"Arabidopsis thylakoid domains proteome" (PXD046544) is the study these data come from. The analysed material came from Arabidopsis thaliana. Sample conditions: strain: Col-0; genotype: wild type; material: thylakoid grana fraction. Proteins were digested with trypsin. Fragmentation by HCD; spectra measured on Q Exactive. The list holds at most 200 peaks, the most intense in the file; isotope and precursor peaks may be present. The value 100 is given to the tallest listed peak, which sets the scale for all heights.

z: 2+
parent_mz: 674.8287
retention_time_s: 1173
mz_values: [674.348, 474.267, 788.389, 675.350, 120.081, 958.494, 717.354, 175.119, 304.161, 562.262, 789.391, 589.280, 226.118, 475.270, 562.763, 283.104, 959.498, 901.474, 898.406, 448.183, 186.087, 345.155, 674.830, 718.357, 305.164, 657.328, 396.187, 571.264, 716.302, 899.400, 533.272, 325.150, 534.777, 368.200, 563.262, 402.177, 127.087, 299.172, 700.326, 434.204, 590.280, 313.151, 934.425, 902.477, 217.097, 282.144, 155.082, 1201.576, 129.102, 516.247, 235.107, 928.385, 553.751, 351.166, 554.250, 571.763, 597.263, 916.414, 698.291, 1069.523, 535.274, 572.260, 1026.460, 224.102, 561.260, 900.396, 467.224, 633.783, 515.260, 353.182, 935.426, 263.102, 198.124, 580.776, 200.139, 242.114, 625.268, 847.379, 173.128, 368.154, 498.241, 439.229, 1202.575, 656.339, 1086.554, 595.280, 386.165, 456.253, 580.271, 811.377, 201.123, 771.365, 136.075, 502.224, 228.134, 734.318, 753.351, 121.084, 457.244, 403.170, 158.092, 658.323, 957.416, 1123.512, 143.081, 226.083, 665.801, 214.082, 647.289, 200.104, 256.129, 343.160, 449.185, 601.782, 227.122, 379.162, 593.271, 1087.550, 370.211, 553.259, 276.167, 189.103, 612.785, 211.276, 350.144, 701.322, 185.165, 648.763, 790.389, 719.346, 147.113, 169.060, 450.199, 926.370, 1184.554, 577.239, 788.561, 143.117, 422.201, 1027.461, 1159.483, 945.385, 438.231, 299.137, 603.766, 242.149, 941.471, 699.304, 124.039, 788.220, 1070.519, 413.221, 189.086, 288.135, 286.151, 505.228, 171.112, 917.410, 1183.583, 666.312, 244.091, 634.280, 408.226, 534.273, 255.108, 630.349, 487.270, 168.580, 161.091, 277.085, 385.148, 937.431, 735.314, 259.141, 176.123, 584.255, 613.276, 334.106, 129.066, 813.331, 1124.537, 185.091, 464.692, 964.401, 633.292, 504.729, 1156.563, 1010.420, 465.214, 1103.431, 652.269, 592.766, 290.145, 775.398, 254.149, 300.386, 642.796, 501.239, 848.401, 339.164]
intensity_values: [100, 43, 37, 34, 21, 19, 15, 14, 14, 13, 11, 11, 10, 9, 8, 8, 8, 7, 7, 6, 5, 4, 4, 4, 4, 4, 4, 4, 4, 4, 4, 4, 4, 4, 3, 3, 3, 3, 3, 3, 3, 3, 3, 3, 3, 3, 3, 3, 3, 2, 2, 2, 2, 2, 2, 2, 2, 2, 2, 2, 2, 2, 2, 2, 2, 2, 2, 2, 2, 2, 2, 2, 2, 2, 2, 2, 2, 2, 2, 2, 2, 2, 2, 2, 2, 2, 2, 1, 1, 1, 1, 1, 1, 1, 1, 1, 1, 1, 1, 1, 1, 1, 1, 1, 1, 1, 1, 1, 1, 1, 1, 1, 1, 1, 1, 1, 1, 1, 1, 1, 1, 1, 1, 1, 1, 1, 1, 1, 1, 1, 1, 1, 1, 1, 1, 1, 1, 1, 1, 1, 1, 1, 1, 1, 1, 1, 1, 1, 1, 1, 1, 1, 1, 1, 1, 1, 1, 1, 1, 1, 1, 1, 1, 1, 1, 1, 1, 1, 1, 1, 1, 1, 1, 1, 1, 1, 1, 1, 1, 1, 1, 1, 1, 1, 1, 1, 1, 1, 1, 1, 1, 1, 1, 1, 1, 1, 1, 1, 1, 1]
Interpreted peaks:
175.119  y1+
276.167  y2+
474.267  y4+
717.354  y6+
788.389  y7+
901.474  y8+
958.494  y9+
1086.554  y10+
1201.576  y11+
263.102  b2+
448.183  b4+
158.092  y1-NH3+
259.141  y2-NH3+
456.253  y4-H2O+
457.244  y4-NH3+
700.326  y6-NH3+
771.365  y7-NH3+
941.471  y9-NH3+
1069.523  y10-NH3+
534.777  y10-H2O++
1184.554  y11-NH3+
235.107  a2+
666.312  precursor-NH3++
674.830  precursor++
143.117  internal-GL-CO
171.112  internal-GL
186.087  internal-QG
200.104  internal-AQ
226.083  internal-S(fo)Q-H2O
242.149  internal-GLA
244.091  internal-S(fo)Q
299.172  internal-QGL
370.211  internal-QGLA
120.081  immonium F
121.084  immonium F isotope
176.123  y1+ isotope
449.185  b4+ isotope
475.270  y4+ isotope
535.274  y10-H2O++ isotope
718.357  y6+ isotope
789.391  y7+ isotope
790.389  y7+ 2nd isotope
902.477  y8+ isotope
959.498  y9+ isotope
1070.519  y10-NH3+ isotope
1087.550  y10+ isotope
1202.575  y11+ isotope
What it could be:
1. FS(fo)QGLAQDPTTR, probability 65%
2. (fo)-FSQGLAQDPTTR, probability 25%
Neutral mass: 1347.643 Da